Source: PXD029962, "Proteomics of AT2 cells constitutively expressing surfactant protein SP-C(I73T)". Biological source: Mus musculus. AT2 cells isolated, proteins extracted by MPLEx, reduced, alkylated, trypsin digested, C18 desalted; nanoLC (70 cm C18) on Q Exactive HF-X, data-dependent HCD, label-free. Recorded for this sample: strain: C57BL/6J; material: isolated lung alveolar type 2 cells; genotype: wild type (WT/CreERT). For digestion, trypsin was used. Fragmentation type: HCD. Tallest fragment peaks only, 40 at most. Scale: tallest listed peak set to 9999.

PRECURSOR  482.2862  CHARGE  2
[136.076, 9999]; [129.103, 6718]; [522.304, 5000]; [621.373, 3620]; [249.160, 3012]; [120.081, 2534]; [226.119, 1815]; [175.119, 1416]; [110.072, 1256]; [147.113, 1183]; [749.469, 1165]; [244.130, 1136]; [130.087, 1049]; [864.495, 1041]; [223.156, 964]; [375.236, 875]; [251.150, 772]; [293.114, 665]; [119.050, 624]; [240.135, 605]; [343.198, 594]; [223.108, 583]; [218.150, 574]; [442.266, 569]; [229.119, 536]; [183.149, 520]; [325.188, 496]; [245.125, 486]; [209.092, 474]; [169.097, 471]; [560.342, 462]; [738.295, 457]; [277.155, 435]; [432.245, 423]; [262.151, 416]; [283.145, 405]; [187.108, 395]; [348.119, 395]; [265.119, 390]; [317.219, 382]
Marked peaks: {"120.08": "immonium F", "175.12": "y1+", "187.11": "a2+", "245.13": "y2-NH3+", "262.15": "y2+", "325.19": "b3-H2O+", "343.20": "b3+", "375.24": "y3+", "442.27": "b4+", "522.30": "y4+", "621.37": "y5+", "749.47": "y6+", "864.50": "y7+"}
Best match: VDKVFLSR, probability 99%
Elemental formula: C44H74N12O12; Matched intensity: 34%; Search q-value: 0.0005; From protein: ATP-binding cassette sub-family D member 3 (Abcd3, P55096); Position in protein: 59-66; Protein's organism: Mus musculus; Cleavage: one end was not made by the enzyme; Residues the ladder does not order: none